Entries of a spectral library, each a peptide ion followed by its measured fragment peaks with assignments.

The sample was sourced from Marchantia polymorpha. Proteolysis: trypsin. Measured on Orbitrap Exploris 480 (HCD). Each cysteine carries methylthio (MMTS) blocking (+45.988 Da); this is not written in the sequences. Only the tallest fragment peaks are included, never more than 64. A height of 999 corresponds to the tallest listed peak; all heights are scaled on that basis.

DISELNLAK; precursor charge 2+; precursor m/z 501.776
[120.081,100]
[129.102,49] [y1-H2O]
[130.086,35] [y1-NH3]
[131.070,17]
[133.061,21]
[136.075,14]
[141.102,49]
[143.081,20]
[143.118,14]
[147.113,78] [y1]
[156.102,69]
[161.092,27]
[171.076,31]
[171.112,16]
[171.149,29]
[173.128,20]
[175.119,32]
[177.102,17]
[183.112,52]
[184.097,15]
[189.087,68]
[199.144,13]
[200.139,28] [y2-H2O]
[201.123,999] [a2]
[214.086,13]
[217.082,72] [int. SE]
[218.150,60] [y2]
[228.134,63] [int. LN]
[229.118,76] [b2]
[246.180,13]
[270.144,73]
[288.154,17] [a3]
[298.139,17] [b3-H2O]
[299.171,13] [int. NLA]
[330.165,34] [int. ISE]
[331.233,44] [y3]
[341.218,27] [int. LNL]
[357.176,22] [int. ELN]
[416.208,14]
[417.244,16]
[426.198,18]
[428.249,18] [y4-NH3]
[444.208,70] [int. SELN]
[445.276,62] [y4]
[512.270,14]
[529.296,28]
[530.333,18]
[537.302,30]
[540.265,19] [b5-H2O]
[557.292,51]
[558.359,86] [y5]
[617.360,153]
[620.340,18]
[628.329,16]
[684.336,22]
[687.403,35] [y6]
[716.429,158]
[756.424,13] [y7-H2O]
[757.410,16] [y7-NH3]
[767.405,13]
[774.434,335] [y7]
[815.497,80]
[824.429,43]
[888.427,36]
Match probability: 99%

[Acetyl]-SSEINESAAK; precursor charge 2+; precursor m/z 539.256
[126.055,40]
[129.102,171] [y1-H2O]
[130.050,132] [b1]
[130.086,98] [y1-NH3]
[139.050,50]
[147.113,229] [y1]
[153.066,34]
[154.050,57]
[159.076,23] [int. SA]
[171.076,131]
[181.061,200]
[189.087,335] [a2]
[197.128,71]
[199.071,651] [b2-H2O]
[200.139,48] [y2-H2O]
[215.139,60]
[216.097,36] [int. NE-CO]
[217.082,473] [b2]
[218.150,227] [y2]
[225.123,26]
[226.082,41] [int. NE-H2O]
[228.134,68] [int. IN]
[240.098,55]
[244.092,195] [int. NE]
[268.092,64]
[270.108,26] [int. ESA-H2O]
[282.108,141]
[288.118,28] [int. ESA]
[289.186,172] [y3]
[300.119,66]
[310.103,322]
[313.113,78] [int. NES-H2O]
[318.129,42] [a3]
[328.113,279] [b3-H2O]
[331.125,64] [int. NES]
[339.165,33] [int. EIN-H2O]
[346.124,198] [b3]
[357.176,61] [int. EIN]
[366.697,28] [y7++]
[367.124,30]
[376.218,346] [y4]
[384.150,134]
[402.160,63] [int. NESA]
[426.197,29]
[444.209,24] [int. SEIN]
[456.170,34]
[459.207,25] [b4]
[473.198,76]
[487.251,76] [y5-H2O]
[497.234,24]
[500.241,33]
[505.260,229] [y5]
[515.244,54]
[601.293,50] [y6-H2O]
[602.277,119] [y6-NH3]
[619.303,999] [y6]
[630.271,86]
[714.377,33] [y7-H2O]
[715.367,44] [y7-NH3]
[732.387,894] [y7]
[835.434,30]
[843.419,121] [y8-H2O]
[861.430,155] [y8]
[948.461,77] [y9]
Match probability: 99%

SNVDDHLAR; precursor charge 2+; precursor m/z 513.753
[129.102,32]
[130.086,48]
[141.102,35]
[147.112,24]
[157.060,252]
[167.045,74]
[169.097,48]
[174.087,122] [a2]
[175.108,49]
[175.119,247] [y1]
[184.071,24] [b2-H2O]
[185.055,161] [b2-NH3]
[186.123,101] [int. NV-CO]
[202.082,999] [b2]
[203.102,23]
[214.118,28] [int. NV]
[246.156,195] [y2]
[248.653,117] [y4++]
[251.150,37] [int. HL]
[253.093,34] [int. DH]
[256.129,129]
[284.125,38] [b3-NH3]
[288.647,43]
[301.150,34] [b3]
[306.166,97] [y5++]
[354.674,31] [y6-H2O++]
[359.239,188] [y3]
[363.680,107] [y6++]
[368.119,52] [int. DDH]
[404.208,38] [y7-H2O++]
[412.186,32]
[413.213,181] [y7++]
[418.205,91]
[453.208,49]
[461.722,44] [y8-NH3++]
[467.187,22] [int. VDDH]
[470.235,54] [y8++]
[475.719,132]
[479.271,30] [y4-NH3]
[481.203,44] [int. DDHL]
[496.234,33]
[496.298,567] [y4]
[504.744,29] [p-H2O++]
[505.238,128] [p-NH3++]
[552.240,26]
[593.314,25] [y5-H2O]
[594.295,27] [y5-NH3]
[611.324,383] [y5]
[623.241,23]
[640.266,36] [a6]
[655.279,26]
[662.318,31]
[668.264,27] [b6]
[708.342,63] [y6-H2O]
[709.328,58] [y6-NH3]
[726.352,852] [y6]
[736.335,139]
[759.369,29]
[808.400,24] [y7-NH3]
[813.381,29]
[823.367,24]
[825.420,421] [y7]
[835.407,62]
[950.431,223]
Match probability: 99%

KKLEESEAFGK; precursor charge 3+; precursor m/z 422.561
[120.081,699] [immonium F]
[129.065,67]
[129.102,817] [b2++]
[130.050,151]
[130.086,272] [y1-NH3]
[141.102,141]
[147.113,337] [y1]
[169.097,85]
[171.076,71]
[171.113,58]
[171.149,66]
[173.091,69] [int. EA-CO]
[175.118,83]
[183.149,97]
[186.123,193] [y2-H2O]
[187.107,64] [y2-NH3]
[189.087,120] [int. ES-CO]
[191.118,115] [int. AF-CO]
[195.113,69]
[199.071,87] [int. ES-H2O]
[201.086,93] [int. EA]
[204.134,999] [y2]
[215.139,53] [int. LE-CO]
[217.081,145] [int. ES]
[218.649,89]
[219.112,53] [int. AF]
[223.108,48]
[228.134,71]
[240.170,92] [b2-NH3]
[243.133,76] [int. LE]
[252.170,51]
[283.170,56]
[288.118,108] [int. SEA]
[292.175,84]
[303.177,51]
[328.113,53]
[349.688,54] [b6-NH3++]
[351.202,627] [y3]
[353.254,59] [b3-NH3]
[359.192,56]
[363.697,60]
[368.228,72]
[386.695,197]
[399.224,72]
[404.879,49]
[405.208,47] [y4-NH3]
[410.883,59]
[436.292,56]
[464.285,100]
[481.311,51] [b4-H2O]
[533.271,168] [y5-H2O]
[551.279,259] [y5]
[562.246,203]
[569.288,57] [y10++]
[616.340,235]
[620.302,51] [y6-H2O]
[638.313,234] [y6]
[646.338,70]
[675.329,245]
[680.364,60]
[715.398,53] [b6]
[746.411,48]
[772.380,55]
[915.476,48] [b8]
Match probability: 99%

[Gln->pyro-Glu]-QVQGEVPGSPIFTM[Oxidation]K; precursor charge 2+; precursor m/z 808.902
[120.081,256] [immonium F]
[129.066,43]
[129.102,76] [y1-H2O]
[130.050,89]
[130.065,38]
[130.086,46] [y1-NH3]
[136.076,71]
[147.113,51] [y1]
[148.060,57]
[159.091,114]
[169.061,45] [int. GE-H2O]
[169.097,39]
[175.119,47]
[177.102,38]
[183.113,94] [a2]
[183.149,45] [int. PI-CO]
[185.092,38] [int. SP]
[186.087,63] [int. QG]
[187.071,67] [int. GE]
[188.071,77]
[197.128,45] [int. VP]
[211.108,121] [b2]
[211.144,41] [int. PI]
[228.134,58] [int. VQ]
[239.114,74]
[242.113,39] [int. PGS]
[263.087,49]
[286.139,40] [int. GEV]
[287.134,37]
[297.119,75] [int. QGE-H2O]
[298.103,212]
[311.171,93] [a3]
[315.129,293] [int. QGE]
[339.166,999] [b3]
[351.166,65]
[358.212,37] [int. PIF]
[395.195,97] [y3]
[396.187,740] [b4]
[424.255,53]
[452.249,80] [int. PGSPI]
[478.266,79] [y4-CH4SO]
[497.234,61] [a5]
[497.260,43] [y9++]
[525.230,352] [b5]
[542.263,138] [y4]
[571.324,43]
[599.319,115] [int. PGSPIF]
[624.303,37] [b6]
[682.356,57]
[688.403,151] [y6-CH4SO]
[700.367,54]
[721.336,86]
[722.349,86]
[752.401,169] [y6]
[821.421,39] [y7-H2O]
[839.434,50] [y7]
[896.457,52] [y8]
[911.495,71]
[929.508,698] [y9-CH4SO]
[975.497,67] [y9-H2O]
[993.506,793] [y9]
[1028.579,57] [y10-CH4SO]
[1052.942,115]
[1092.572,85] [y10]
Match probability: 99%

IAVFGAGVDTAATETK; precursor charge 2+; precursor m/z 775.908
[120.081,255] [immonium F]
[129.102,57] [y1-H2O]
[131.070,44]
[143.118,53] [int. AV-CO]
[147.113,39] [y1]
[149.081,34]
[157.133,245] [a2]
[171.112,110] [int. AV]
[181.097,62]
[183.149,58]
[185.128,999] [b2]
[199.107,40]
[205.097,89] [int. FG]
[219.149,175] [int. VF-CO]
[235.119,47]
[239.175,149]
[242.150,38]
[247.144,90] [int. VF]
[248.160,118] [y2]
[276.134,66] [int. FGA]
[284.196,321] [b3]
[285.155,44] [int. GAGV]
[304.165,71] [int. VFG]
[308.196,37]
[318.180,59] [int. AVF]
[347.169,43]
[359.191,46] [y3-H2O]
[375.202,56] [int. AVFG]
[376.161,42]
[377.203,44] [y3]
[386.145,40]
[389.218,47]
[404.228,61]
[446.238,51]
[455.205,43]
[460.248,36]
[473.213,69]
[478.250,164] [y4]
[543.781,55]
[549.286,175] [y5]
[557.780,85]
[586.289,52]
[620.323,105] [y6]
[628.302,52]
[634.314,37] [y13++]
[676.827,374]
[712.409,517]
[721.371,213] [y7]
[751.397,72]
[831.327,37]
[836.398,372] [y8]
[880.439,110]
[935.465,109] [y9]
[974.476,40] [y10-H2O]
[992.487,494] [y10]
[1045.451,73]
[1063.525,198] [y11]
[1102.533,61] [y12-H2O]
[1120.546,691] [y12]
[1249.602,40] [y13-H2O]
[1255.593,91]
[1267.613,461] [y13]
[1352.648,44]
[1366.686,66] [y14]
Match probability: 99%